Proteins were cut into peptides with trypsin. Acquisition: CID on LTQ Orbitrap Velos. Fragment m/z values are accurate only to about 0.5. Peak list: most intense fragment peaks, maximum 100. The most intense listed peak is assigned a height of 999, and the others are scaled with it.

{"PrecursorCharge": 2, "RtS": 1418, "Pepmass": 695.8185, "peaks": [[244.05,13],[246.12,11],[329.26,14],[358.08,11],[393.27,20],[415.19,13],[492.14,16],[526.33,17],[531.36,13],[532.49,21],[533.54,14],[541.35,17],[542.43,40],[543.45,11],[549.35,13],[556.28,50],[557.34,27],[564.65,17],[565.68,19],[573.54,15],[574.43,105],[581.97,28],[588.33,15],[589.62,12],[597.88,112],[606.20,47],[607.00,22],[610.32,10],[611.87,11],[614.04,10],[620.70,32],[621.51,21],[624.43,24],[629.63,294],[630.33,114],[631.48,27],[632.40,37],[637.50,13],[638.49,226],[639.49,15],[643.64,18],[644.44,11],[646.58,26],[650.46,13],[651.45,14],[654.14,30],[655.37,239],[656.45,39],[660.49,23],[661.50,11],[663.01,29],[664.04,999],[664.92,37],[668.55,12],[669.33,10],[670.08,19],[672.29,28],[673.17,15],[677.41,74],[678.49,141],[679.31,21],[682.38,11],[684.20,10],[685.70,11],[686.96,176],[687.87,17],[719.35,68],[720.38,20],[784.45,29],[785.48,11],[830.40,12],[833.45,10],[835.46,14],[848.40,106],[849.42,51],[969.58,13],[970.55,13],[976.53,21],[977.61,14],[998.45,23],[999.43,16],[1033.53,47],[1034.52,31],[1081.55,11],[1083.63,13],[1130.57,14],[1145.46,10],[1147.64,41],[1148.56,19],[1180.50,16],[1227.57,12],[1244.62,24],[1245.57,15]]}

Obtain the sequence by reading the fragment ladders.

A precursor at m/z 695.8185 with charge 2+ means a neutral mass of 1389.622 Da.

y series (read from the C-terminus; start 19.018, water plus a proton):
y 556.28: +537.26 = an unresolved gap
y 719.35: +163.07 = Y
y 848.40: +129.05 = E
y 976.53: +128.13 = K/Q
y 1033.53: +57.00 = G
y 1147.64: +114.11 = N
What is left from the last y ion to MH+: 242.99 = a gap that may be D + K/Q, or E + N, or G + W, or R + S (this step gives no order)

b ions in order from the N-terminus, measured from a proton (1.007):
b 672.29: +671.28 = an unresolved gap
b 998.45: +326.16 = a mass that would fit Y + Y
b 1244.62: +246.17 = a gap that may be D + M, or F + V, or M(+15.99) + V (this step gives no order)
Step from the final b ion to the whole peptide (MH+ - H2O): 128.00 = K/Q

From b 998.45, y 556.28 and the neutral mass: 163.09 = Y

What the steps support is (242.99 Da)NG(K/Q)EYY(246.17 Da)(K/Q); they leave the rest open.

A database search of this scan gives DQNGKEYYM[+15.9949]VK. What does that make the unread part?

242.99 = DQ (calculated 243.086)
246.17 = M[+15.9949]V (calculated 246.104)
Peptide mass: 1389.623 Da (calculated).

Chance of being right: 0.99
Assignments: 556.28 [y4]; 574.43 [y9^2+]; 638.49 [y10^2+]; 655.37 [b6-NH3]; 656.45 [b6-NH3 isotope]; 672.29 [b6]; 673.17 [b6 isotope]; 686.96 [precursor-H2O^2+]; 719.35 [y5]; 720.38 [y5 isotope]; 848.40 [y6]; 849.42 [y6 isotope]; 976.53 [y7]; 977.61 [y7 isotope]; 998.45 [b8]; 999.43 [b8 isotope]; 1033.53 [y8]; 1034.52 [y8 isotope]; 1147.64 [y9]; 1148.56 [y9 isotope]; 1244.62 [b10]; 1245.57 [b10 isotope]